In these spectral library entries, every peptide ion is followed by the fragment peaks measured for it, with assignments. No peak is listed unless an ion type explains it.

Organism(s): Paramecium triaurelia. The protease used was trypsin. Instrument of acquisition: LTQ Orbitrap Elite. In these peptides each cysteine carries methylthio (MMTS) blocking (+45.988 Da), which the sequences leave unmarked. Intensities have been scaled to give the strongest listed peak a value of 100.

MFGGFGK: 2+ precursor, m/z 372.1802
104.052 36 Imm-M
120.080 16 Imm-F
129.101 7 y1-H2O
147.112 5 y1
186.121 6 y2-H2O
204.133 27 y2
251.120 72 a2
262.117 9 internal FGG
279.115 6 b2
306.660 3 y6(2+)
319.138 5 internal GGFG
351.202 13 y3
408.222 12 y4
465.244 100 y5
612.313 96 y6
Confidence in the match: very strong, 99%

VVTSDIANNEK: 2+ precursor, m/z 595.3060
129.103 6 y1-H2O
147.112 4 y1
161.092 5 internal TS-CO
171.149 94 a2
189.087 5 internal TS
199.144 48 b2
286.103 2 internal TSD-H2O
300.191 9 b3
304.113 9 internal TSD
390.197 4 y3
504.240 9 y4
575.277 22 y5
688.362 14 y6
803.387 20 y7
890.420 27 y8
991.468 100 y9
1090.539 7 y10
Confidence in the match: very strong, 99%